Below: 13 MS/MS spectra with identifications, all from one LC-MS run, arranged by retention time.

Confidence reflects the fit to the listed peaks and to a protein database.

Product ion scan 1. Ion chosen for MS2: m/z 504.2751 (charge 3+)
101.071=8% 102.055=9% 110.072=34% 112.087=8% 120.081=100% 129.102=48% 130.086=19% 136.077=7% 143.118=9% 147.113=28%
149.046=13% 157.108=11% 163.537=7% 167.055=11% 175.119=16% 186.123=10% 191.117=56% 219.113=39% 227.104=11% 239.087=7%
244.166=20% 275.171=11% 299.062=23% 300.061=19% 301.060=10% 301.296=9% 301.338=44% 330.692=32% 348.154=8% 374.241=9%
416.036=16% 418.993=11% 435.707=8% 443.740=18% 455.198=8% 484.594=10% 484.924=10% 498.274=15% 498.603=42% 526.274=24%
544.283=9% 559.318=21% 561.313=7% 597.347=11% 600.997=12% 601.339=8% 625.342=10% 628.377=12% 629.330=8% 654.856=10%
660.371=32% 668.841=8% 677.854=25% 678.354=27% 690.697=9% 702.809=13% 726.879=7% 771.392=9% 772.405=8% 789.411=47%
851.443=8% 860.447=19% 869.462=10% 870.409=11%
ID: RPGSQVPEVTRER (99%)
Mods: none
Elemental formula: C62H107N23O21
Taxon: Mus musculus
What each peak is:
* 101.07 = Q immonium
* 102.06 = E immonium
* 112.09 = R-NH3 immonium
* 157.11 = y(1)-H2O
* 175.12 = y(1)
* 330.69 = y(5)++
* 443.74 = y(7)++
* 498.27 = precursor-H2O+++
* 498.60 = precursor-NH3+++
* 526.27 = b(5)
* 544.28 = y(4)-NH3
* 561.31 = y(4)
* 597.35 = a(6)
* 625.34 = b(6)
* 629.33 = y(11)++
* 660.37 = y(5)
* 668.84 = b(12)++
* 677.85 = y(12)++
* 678.35 = y(12)++ isotope
* 772.41 = y(6)-NH3
* 789.41 = y(6)
* 851.44 = b(8)
* 869.46 = y(7)-NH3

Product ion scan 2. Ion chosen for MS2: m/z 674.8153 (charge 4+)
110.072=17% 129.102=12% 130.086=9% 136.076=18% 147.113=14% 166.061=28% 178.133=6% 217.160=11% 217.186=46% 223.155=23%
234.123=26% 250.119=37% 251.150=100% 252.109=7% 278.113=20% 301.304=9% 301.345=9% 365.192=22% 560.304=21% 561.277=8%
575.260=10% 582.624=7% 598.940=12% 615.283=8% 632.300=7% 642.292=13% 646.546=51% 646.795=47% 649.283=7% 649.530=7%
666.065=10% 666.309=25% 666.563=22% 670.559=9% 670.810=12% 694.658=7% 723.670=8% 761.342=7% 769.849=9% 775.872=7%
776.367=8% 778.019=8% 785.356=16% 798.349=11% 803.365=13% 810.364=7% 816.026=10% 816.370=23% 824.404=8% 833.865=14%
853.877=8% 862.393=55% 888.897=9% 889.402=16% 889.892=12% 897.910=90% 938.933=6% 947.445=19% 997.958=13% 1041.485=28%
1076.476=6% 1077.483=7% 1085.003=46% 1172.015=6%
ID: LHNYSSTVAGQNSGRQACIRCEACK (90%)
Mods: none
Elemental formula: C108H178N38O37S3
Taxon: Mus musculus
What each peak is:
* 110.07 = H immonium
* 129.10 = y(1)-H2O
* 130.09 = y(1)-NH3
* 136.08 = Y immonium
* 147.11 = y(1)
* 223.16 = a(2)
* 250.12 = y(2)
* 251.15 = b(2)
* 252.11 = int(HN)
* 278.11 = int(NY)
* 365.19 = b(3)
* 575.26 = y(16)+++
* 598.94 = y(17)+++
* 615.28 = b(5)
* 632.30 = y(11)-NH3++
* 646.55 = y(24)++++
* 646.80 = y(24)++++ isotope
* 670.56 = precursor-NH3++++
* 670.81 = precursor-NH3++++ isotope
* 694.66 = y(20)+++
* 723.67 = y(21)+++
* 761.34 = y(14)-NH3++
* 769.85 = y(14)++
* 778.02 = y(22)+++
* 785.36 = b(7)-H2O
* 803.37 = b(7)
* 816.03 = y(23)+++
* 816.37 = b(23)+++
* 853.88 = y(16)-NH3++
* 862.39 = y(16)++
* 888.90 = y(17)-H2O++
* 889.40 = y(17)-NH3++
* 897.91 = y(17)++
* 938.93 = y(18)-NH3++
* 947.45 = y(18)++
* 997.96 = y(19)++
* 1041.49 = y(20)++
* 1076.48 = y(21)-NH3++
* 1085.00 = y(21)++

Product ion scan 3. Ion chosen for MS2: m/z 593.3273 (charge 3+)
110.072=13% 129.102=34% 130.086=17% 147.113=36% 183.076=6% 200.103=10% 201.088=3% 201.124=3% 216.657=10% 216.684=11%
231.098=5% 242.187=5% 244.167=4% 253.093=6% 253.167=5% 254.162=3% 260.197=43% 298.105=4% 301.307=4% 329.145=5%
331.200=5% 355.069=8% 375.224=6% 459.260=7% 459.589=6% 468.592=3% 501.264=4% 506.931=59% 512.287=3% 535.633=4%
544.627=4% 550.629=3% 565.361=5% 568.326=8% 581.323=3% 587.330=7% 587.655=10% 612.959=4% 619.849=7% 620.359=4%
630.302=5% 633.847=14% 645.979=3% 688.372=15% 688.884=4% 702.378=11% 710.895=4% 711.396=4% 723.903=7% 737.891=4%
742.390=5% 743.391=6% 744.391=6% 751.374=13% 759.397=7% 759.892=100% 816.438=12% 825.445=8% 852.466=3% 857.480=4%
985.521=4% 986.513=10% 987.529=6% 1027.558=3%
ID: LRNMLIRTHMHDLK (90%)
Mods: none
Elemental formula: C76H132N26O19S2
What each peak is:
* 110.07 = H immonium
* 129.10 = y(1)-H2O
* 130.09 = y(1)-NH3
* 147.11 = y(1)
* 242.19 = y(2)-H2O
* 253.09 = int(HD)
* 253.17 = b(2)-NH3
* 260.20 = y(2)
* 375.22 = y(3)
* 512.29 = y(4)
* 568.33 = b(9)++
* 587.33 = precursor-H2O+++
* 587.66 = precursor-NH3+++
* 633.85 = b(10)++
* 702.38 = b(11)++
* 751.37 = b(12)-NH3++
* 759.89 = b(12)++
* 816.44 = b(13)++

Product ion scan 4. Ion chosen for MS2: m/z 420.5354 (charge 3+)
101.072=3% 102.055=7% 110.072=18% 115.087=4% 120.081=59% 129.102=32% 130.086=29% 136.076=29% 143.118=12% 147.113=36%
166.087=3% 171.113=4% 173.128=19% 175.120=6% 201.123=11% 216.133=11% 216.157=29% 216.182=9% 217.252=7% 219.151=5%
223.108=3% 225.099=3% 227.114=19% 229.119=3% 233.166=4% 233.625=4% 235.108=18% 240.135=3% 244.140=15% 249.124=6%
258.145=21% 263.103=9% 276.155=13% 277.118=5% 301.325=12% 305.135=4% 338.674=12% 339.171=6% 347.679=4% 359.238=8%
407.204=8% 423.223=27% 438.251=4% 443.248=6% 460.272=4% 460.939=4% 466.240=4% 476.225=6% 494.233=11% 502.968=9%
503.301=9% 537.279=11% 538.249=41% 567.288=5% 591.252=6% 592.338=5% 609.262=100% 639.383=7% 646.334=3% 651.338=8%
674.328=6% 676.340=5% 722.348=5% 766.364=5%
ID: SRYSDLDFEK (99%)
Mods: none
Elemental formula: C55H82N14O20
What each peak is:
* 102.06 = E immonium
* 120.08 = F immonium
* 129.10 = y(1)-H2O
* 130.09 = y(1)-NH3
* 136.08 = Y immonium
* 147.11 = y(1)
* 201.12 = int(DL-CO)
* 227.11 = b(2)-NH3
* 229.12 = int(DL)
* 235.11 = int(DF-CO)
* 244.14 = b(2)
* 249.12 = int(FE-CO)
* 258.15 = y(2)-H2O
* 263.10 = int(DF)
* 276.16 = y(2)
* 277.12 = int(FE)
* 305.14 = b(5)++
* 407.20 = b(3)
* 423.22 = y(3)
* 466.24 = a(4)
* 476.23 = b(4)-H2O
* 494.23 = b(4)
* 538.25 = y(4)
* 591.25 = b(5)-H2O
* 609.26 = b(5)
* 651.34 = y(5)
* 722.35 = b(6)
* 766.36 = y(6)

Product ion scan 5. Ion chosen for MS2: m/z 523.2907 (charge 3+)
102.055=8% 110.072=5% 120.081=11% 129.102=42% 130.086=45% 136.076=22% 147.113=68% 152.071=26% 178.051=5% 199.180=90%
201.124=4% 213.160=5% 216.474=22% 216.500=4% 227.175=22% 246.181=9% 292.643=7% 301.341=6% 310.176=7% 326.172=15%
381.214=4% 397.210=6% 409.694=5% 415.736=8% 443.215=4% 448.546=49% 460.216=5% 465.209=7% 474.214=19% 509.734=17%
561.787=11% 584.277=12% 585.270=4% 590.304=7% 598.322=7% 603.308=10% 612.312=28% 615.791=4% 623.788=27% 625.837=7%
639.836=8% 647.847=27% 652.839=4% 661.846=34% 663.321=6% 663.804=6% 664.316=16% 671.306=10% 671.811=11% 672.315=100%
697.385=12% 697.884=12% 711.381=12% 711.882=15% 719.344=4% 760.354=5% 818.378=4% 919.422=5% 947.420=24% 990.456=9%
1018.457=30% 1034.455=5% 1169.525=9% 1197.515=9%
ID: FRAALRDYETVVK (90%)
Mods: none
Elemental formula: C71H114N20O20
Taxon: Mus musculus
What each peak is:
* 102.06 = E immonium
* 120.08 = F immonium
* 129.10 = y(1)-H2O
* 130.09 = y(1)-NH3
* 136.08 = Y immonium
* 147.11 = y(1)
* 246.18 = y(2)
* 415.74 = b(7)++
* 561.79 = b(9)++
* 603.31 = b(10)-H2O++
* 612.31 = b(10)++
* 652.84 = b(11)-H2O++
* 661.85 = b(11)++
* 711.38 = b(12)++
* 711.88 = b(12)++ isotope

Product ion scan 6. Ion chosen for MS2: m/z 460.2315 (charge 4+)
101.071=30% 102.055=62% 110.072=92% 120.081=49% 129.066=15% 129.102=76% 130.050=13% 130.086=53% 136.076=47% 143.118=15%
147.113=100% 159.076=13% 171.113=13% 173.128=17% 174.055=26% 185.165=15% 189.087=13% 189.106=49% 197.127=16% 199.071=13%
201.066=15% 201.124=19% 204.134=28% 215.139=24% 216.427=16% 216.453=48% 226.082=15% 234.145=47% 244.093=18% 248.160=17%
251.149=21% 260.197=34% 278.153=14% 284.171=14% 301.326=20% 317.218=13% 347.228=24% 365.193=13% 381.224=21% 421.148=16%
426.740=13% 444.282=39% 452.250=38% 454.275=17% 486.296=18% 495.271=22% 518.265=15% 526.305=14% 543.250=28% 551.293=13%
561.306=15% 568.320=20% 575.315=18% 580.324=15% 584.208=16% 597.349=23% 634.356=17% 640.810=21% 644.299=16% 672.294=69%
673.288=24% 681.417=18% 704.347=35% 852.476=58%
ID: GERAEELENELNHLGK (99%)
Mods: none
Elemental formula: C76H124N24O29
Taxon: Mus musculus
What each peak is:
* 102.06 = E immonium
* 110.07 = H immonium
* 129.10 = y(1)-H2O
* 130.09 = y(1)-NH3
* 147.11 = y(1)
* 159.08 = a(2)
* 204.13 = y(2)
* 317.22 = y(3)
* 365.19 = int(LNH)
* 454.28 = y(4)
* 518.27 = y(9)-H2O++
* 543.25 = b(5)
* 568.32 = y(5)
* 644.30 = a(6)
* 672.29 = b(6)
* 704.35 = y(12)-NH3++

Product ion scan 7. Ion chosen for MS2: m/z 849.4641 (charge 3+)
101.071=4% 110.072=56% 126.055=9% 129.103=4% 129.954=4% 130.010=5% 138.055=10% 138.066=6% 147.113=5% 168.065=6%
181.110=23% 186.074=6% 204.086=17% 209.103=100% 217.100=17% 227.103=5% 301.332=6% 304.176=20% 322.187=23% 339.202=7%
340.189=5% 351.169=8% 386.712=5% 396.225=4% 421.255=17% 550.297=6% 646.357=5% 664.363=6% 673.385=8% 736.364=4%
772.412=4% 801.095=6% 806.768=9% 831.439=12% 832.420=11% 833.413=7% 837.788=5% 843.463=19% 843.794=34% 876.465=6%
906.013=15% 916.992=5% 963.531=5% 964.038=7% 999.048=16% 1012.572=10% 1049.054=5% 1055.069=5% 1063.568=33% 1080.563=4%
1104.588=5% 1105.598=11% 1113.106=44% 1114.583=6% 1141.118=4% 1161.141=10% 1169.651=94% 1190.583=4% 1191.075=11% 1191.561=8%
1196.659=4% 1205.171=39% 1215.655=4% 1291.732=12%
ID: HALVEADIAIQAERVRGVNASAQK (90%)
Mods: none
Elemental formula: C108H184N36O35
Taxon: Mus musculus
What each peak is:
* 101.07 = Q immonium
* 110.07 = H immonium
* 129.10 = y(1)-H2O
* 147.11 = y(1)
* 181.11 = a(2)
* 209.10 = b(2)
* 304.18 = b(3)-H2O
* 322.19 = b(3)
* 421.26 = b(4)
* 550.30 = b(5)
* 736.36 = b(7)
* 831.44 = b(8)-H2O
* 843.46 = precursor-H2O+++
* 843.79 = precursor-NH3+++
* 906.01 = y(17)++
* 963.53 = y(18)++
* 964.04 = y(18)++ isotope
* 999.05 = y(19)++
* 1049.05 = b(20)-NH3++
* 1055.07 = y(20)-NH3++
* 1063.57 = y(20)++
* 1104.59 = y(21)-NH3++
* 1113.11 = y(21)++
* 1161.14 = y(22)-NH3++
* 1169.65 = y(22)++
* 1196.66 = y(23)-NH3++
* 1205.17 = y(23)++

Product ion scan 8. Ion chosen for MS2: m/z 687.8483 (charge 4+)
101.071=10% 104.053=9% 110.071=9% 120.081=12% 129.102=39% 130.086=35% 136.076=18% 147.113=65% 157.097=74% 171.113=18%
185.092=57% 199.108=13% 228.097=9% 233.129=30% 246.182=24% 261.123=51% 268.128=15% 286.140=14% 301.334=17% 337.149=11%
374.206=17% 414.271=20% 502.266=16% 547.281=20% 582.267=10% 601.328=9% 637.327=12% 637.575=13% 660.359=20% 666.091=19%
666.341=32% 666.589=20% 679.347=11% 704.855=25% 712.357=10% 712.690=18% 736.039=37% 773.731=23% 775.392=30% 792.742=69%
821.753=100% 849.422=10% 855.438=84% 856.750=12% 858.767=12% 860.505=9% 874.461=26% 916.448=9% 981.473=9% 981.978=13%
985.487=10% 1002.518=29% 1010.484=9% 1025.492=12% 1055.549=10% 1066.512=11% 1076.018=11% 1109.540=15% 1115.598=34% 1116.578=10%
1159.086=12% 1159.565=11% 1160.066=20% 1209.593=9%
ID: SPTSGLATRTPEAAPGFYRNEMPAVK (90%)
Mods: none
Elemental formula: C120H190N34O38S
Taxon: Mus musculus
What each peak is:
* 104.05 = M immonium
* 120.08 = F immonium
* 129.10 = y(1)-H2O
* 130.09 = y(1)-NH3
* 136.08 = Y immonium
* 147.11 = y(1)
* 157.10 = a(2)
* 171.11 = int(GL)
* 185.09 = b(2)
* 199.11 = int(PT)
* 246.18 = y(2)
* 268.13 = b(3)-H2O
* 286.14 = b(3)
* 414.27 = y(4)
* 666.09 = y(25)++++
* 666.34 = y(25)++++ isotope
* 666.59 = y(25)++++ 2nd isotope
* 704.86 = y(12)++
* 712.36 = y(19)+++
* 712.69 = y(19)+++ isotope
* 736.04 = y(20)+++
* 773.73 = y(21)+++
* 792.74 = y(22)+++
* 821.75 = y(23)+++
* 855.44 = y(24)+++

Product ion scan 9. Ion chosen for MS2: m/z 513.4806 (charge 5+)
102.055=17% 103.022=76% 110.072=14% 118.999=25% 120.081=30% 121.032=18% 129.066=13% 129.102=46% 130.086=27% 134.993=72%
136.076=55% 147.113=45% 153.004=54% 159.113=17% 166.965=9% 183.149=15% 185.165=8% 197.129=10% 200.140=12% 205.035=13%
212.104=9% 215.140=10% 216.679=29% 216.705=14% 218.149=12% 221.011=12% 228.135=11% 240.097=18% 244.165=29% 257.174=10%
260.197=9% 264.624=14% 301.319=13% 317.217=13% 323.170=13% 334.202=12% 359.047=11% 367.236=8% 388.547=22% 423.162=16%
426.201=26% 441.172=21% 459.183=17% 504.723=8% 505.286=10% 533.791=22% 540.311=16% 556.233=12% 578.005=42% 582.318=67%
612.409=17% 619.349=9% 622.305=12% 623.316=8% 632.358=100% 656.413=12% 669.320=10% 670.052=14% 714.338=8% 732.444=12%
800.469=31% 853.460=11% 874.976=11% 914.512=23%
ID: EQNSPIYISRVIPGGVADRHGGLK (99%)
Mods: none
Elemental formula: C112H183N35O34
Taxon: Mus musculus
What each peak is:
* 102.06 = a(1)
* 110.07 = H immonium
* 129.10 = y(1)-H2O
* 130.09 = y(1)-NH3
* 136.08 = Y immonium
* 147.11 = y(1)
* 159.11 = y(3)++
* 212.10 = int(PGG)
* 228.14 = int(GVA)
* 240.10 = b(2)-H2O
* 260.20 = y(2)
* 317.22 = y(3)
* 334.20 = y(6)++
* 367.24 = int(VIPG)
* 388.55 = y(12)+++
* 441.17 = b(4)-H2O
* 459.18 = b(4)
* 533.79 = y(11)++
* 540.31 = y(16)+++
* 556.23 = b(5)
* 578.01 = y(17)+++
* 582.32 = y(12)++
* 632.36 = y(18)+++
* 669.32 = b(6)
* 670.05 = y(19)+++
* 853.46 = y(8)

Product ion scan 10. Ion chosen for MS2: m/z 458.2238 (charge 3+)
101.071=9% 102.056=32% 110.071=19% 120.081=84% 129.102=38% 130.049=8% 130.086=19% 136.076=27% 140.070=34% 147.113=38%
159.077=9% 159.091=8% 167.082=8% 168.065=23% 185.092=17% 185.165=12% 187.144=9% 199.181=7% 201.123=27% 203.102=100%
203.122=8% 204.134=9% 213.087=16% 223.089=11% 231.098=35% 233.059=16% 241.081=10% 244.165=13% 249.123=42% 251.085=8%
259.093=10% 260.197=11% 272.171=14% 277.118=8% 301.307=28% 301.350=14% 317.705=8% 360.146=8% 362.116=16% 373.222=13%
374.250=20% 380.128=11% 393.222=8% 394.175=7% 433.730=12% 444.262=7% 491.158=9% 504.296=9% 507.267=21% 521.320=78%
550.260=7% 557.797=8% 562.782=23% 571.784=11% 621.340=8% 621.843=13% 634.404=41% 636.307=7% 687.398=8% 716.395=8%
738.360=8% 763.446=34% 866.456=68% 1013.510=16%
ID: TEEFCEIFRAK (99%)
Mods: none
Elemental formula: C61H93N15O19S
Taxon: Mus musculus
What each peak is:
* 102.06 = E immonium
* 120.08 = F immonium
* 129.10 = y(1)-H2O
* 130.09 = y(1)-NH3
* 147.11 = y(1)
* 201.12 = y(2)-NH3
* 203.10 = a(2)
* 213.09 = b(2)-H2O
* 223.09 = int(FC-CO)
* 231.10 = b(2)
* 233.06 = int(CE)
* 241.08 = int(EE-H2O)
* 249.12 = int(EF-CO)
* 251.09 = int(FC)
* 259.09 = int(EE)
* 277.12 = int(EF)
* 317.71 = y(5)++
* 362.12 = int(EFC-H2O)
* 373.22 = y(6)-H2O++
* 374.25 = y(3)
* 380.13 = int(EFC)
* 433.73 = y(7)++
* 504.30 = y(4)-NH3
* 507.27 = y(8)++
* 521.32 = y(4)
* 562.78 = y(9)-H2O++
* 571.78 = y(9)++
* 634.40 = y(5)
* 636.31 = y(10)++
* 763.45 = y(6)
* 866.46 = y(7)

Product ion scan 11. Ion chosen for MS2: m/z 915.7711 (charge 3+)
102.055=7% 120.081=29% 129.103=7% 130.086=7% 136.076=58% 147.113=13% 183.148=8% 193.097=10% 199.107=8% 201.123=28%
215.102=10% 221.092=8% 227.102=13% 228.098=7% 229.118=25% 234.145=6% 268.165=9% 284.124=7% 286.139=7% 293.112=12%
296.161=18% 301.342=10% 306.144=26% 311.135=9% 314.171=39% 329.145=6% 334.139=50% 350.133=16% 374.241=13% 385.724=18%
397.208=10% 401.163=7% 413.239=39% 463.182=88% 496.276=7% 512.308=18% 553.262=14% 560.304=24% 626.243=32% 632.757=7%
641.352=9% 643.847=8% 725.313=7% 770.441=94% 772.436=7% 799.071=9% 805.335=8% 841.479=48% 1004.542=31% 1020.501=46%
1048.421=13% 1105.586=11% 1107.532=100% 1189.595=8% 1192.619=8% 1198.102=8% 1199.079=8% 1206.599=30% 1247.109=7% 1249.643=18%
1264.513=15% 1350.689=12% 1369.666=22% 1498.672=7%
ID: VEGDTCSLNEFSITGSTYAPIGEVQK (99%)
Mods: none
Elemental formula: C118H185N29O44S
Taxon: Mus musculus
What each peak is:
* 102.06 = E immonium
* 120.08 = F immonium
* 129.10 = y(1)-H2O
* 130.09 = y(1)-NH3
* 136.08 = Y immonium
* 147.11 = y(1)
* 201.12 = a(2)
* 229.12 = b(2)
* 268.17 = int(PIG)
* 286.14 = b(3)
* 374.24 = y(3)
* 385.72 = y(7)++
* 397.21 = int(PIGE)
* 401.16 = b(4)
* 496.28 = int(PIGEV)
* 560.30 = y(5)
* 770.44 = y(7)
* 805.34 = b(8)
* 841.48 = y(8)
* 1004.54 = y(9)
* 1048.42 = b(10)
* 1105.59 = y(10)
* 1192.62 = y(11)
* 1249.64 = y(12)
* 1264.51 = b(12)-H2O
* 1350.69 = y(13)

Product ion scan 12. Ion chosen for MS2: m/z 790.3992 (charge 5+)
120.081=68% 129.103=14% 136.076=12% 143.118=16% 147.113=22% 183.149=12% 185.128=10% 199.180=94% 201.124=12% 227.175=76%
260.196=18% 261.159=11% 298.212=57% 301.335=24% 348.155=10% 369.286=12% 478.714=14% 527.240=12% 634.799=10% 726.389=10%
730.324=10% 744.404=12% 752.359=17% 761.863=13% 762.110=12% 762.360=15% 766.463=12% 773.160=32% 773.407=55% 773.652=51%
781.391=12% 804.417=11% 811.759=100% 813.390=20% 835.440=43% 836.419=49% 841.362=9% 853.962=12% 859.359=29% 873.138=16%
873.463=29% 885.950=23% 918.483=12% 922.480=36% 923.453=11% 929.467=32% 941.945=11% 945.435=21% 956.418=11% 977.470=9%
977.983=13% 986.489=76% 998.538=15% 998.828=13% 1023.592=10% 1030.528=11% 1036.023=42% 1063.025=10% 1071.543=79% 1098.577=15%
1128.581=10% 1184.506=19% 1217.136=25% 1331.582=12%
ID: ISVEDADEPPMFLAPSYIHEVQENAAAGTVVGRVHAK (90%)
Mods: none
Elemental formula: C174H271N47O56S
Taxon: Mus musculus
What each peak is:
* 120.08 = F immonium
* 129.10 = y(1)-H2O
* 136.08 = Y immonium
* 147.11 = y(1)
* 201.12 = b(2)
* 348.16 = int(PSY)
* 730.32 = b(7)
* 766.46 = y(7)
* 811.76 = y(23)+++
* 835.44 = y(24)+++
* 841.36 = b(8)-H2O
* 853.96 = y(17)++
* 859.36 = b(8)
* 873.14 = y(25)+++
* 918.48 = y(18)++
* 956.42 = b(9)
* 1023.59 = y(10)
* 1030.53 = y(29)+++
* 1184.51 = b(11)
* 1217.14 = y(23)++
* 1331.58 = b(12)

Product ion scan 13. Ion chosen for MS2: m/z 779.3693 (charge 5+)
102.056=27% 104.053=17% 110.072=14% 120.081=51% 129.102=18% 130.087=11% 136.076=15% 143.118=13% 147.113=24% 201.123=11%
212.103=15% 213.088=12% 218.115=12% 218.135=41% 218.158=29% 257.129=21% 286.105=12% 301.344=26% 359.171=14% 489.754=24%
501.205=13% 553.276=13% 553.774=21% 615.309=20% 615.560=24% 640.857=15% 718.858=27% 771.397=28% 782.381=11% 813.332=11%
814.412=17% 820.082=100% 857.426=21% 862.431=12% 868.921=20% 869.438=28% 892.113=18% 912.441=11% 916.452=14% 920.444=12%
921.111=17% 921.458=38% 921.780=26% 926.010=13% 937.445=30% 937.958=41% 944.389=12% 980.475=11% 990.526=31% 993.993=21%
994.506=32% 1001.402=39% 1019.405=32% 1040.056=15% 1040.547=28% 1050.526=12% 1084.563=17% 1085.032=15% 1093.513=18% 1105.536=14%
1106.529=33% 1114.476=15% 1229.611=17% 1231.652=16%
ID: ETEARDEMGLSSEPNFILHWNPFVDGANTGRSTSK (90%)
Mods: none
Elemental formula: C167H254N48O58S
Taxon: Mus musculus
What each peak is:
* 102.06 = a(1)
* 104.05 = M immonium
* 110.07 = H immonium
* 120.08 = F immonium
* 129.10 = y(1)-H2O
* 130.09 = y(1)-NH3
* 147.11 = y(1)
* 201.12 = int(LS)
* 212.10 = int(PN)
* 213.09 = b(2)-H2O
* 359.17 = int(PNF)
* 489.75 = y(10)++
* 501.21 = b(9)-H2O++
* 718.86 = y(14)++
* 813.33 = b(7)-H2O
* 820.08 = y(22)+++
* 868.92 = y(16)++
* 892.11 = y(24)+++
* 921.11 = y(25)+++
* 921.46 = y(9)
* 937.45 = y(17)++
* 944.39 = b(8)-H2O
* 993.99 = y(18)++
* 1001.40 = b(9)-H2O
* 1019.41 = b(9)
* 1050.53 = y(19)++
* 1093.51 = y(11)
* 1114.48 = b(10)-H2O
* 1229.61 = y(22)++

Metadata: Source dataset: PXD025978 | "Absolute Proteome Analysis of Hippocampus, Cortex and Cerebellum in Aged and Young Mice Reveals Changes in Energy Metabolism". Source organism: Mus musculus. Label-free total protein approach proteomics comparing young (1 month) and aged (22 month) mouse brains. Hippocampus, frontal cortex and cerebellum from five animals per age group were analysed to assess age-related changes in energy metabolism and neurotransmission proteins. The sample: strain: C57BL/10J; extract: SDS lysate, MED FASP LysC and trypsin digest. The digesting enzyme was trypsin. Fragment spectra were generated by HCD and measured on Q Exactive HF.